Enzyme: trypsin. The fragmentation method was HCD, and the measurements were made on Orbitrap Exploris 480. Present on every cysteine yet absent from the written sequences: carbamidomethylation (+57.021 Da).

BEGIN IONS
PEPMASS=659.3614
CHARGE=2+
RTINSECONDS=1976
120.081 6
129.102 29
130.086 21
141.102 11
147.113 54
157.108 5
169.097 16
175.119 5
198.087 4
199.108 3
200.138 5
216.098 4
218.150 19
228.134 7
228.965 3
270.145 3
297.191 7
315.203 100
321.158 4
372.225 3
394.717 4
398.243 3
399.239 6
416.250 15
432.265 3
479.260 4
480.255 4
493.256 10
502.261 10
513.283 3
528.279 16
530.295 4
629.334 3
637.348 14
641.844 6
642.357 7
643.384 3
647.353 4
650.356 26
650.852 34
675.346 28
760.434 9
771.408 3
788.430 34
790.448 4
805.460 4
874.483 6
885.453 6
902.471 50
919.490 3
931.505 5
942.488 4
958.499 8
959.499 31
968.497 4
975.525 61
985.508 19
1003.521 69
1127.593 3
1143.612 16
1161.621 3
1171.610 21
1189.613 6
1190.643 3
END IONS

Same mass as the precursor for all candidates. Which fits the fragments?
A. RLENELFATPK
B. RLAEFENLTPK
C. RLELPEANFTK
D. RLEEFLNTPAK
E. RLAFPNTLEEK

Option D. The number of matched b and y ions is 9 for A, 3 for B, 5 for C, 18 for D and 3 for E.

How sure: almost certain, 99%
Assigned peaks:
147.11 → y1
218.15 → y2
315.20 → y3
416.25 → y4
530.30 → y5
643.38 → y6
790.45 → y7
919.49 → y8
1161.62 → y10
399.24 → b3
528.28 → b4
675.35 → b5
788.43 → b6
394.72 → b6^2
902.47 → b7
1003.52 → b8
502.26 → b8^2
1171.61 → b10
129.10 → y1-18
130.09 → y1-17
200.14 → y2-18
297.19 → y3-18
398.24 → y4-18
1143.61 → y10-18
771.41 → b6-17
885.45 → b7-17
985.51 → b8-18
493.26 → b8-18^2
647.35 → a5
760.43 → a6
874.48 → a7
975.53 → a8
650.36 → p-18^2
650.85 → p-17^2
141.10 → internal-PA-28
169.10 → internal-PA
198.09 → internal-NT-18
199.11 → internal-TP
216.10 → internal-NT
228.13 → internal-LN
270.15 → internal-TPA
120.08 → imm(F)